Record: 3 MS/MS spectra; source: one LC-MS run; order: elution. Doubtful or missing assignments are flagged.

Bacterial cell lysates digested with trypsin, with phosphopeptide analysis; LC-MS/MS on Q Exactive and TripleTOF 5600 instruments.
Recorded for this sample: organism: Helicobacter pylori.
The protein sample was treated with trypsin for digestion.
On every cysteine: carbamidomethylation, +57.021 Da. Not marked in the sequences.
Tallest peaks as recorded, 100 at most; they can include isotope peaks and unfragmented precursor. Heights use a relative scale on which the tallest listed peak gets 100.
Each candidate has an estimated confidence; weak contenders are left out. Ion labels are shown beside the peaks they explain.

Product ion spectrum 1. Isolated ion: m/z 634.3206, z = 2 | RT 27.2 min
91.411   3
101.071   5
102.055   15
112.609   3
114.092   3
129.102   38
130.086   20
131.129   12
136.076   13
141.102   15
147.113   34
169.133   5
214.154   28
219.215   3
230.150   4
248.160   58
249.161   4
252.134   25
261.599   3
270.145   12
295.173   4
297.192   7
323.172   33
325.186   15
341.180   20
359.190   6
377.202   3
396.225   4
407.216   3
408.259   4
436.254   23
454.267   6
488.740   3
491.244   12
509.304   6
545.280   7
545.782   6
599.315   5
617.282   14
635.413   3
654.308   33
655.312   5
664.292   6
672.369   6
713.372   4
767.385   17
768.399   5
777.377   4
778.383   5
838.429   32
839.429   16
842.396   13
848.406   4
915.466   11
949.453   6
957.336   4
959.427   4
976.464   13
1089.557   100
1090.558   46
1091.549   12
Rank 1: no peptide assigned

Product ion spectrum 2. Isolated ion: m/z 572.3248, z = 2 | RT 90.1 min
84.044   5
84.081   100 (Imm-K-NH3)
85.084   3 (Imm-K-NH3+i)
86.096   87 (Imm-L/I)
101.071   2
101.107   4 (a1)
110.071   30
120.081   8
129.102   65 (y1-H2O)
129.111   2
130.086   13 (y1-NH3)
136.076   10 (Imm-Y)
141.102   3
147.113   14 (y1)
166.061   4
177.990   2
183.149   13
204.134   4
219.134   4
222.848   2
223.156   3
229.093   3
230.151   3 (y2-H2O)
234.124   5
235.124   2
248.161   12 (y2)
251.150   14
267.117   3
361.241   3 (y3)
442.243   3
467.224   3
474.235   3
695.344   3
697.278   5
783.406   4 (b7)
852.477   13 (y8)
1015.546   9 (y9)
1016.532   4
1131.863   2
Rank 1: KYGAYSLITK (strong)
Chemical formula: C54H86N12O15; Error: +1.3 ppm

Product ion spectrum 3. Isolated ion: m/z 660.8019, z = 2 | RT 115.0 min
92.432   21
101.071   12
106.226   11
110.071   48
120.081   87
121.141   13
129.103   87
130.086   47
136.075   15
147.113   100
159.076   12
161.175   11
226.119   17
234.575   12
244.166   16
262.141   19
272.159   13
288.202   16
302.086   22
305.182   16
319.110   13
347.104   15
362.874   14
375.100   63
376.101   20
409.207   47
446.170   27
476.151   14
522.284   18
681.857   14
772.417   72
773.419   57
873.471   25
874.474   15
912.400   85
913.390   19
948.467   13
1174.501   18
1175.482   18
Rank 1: not identified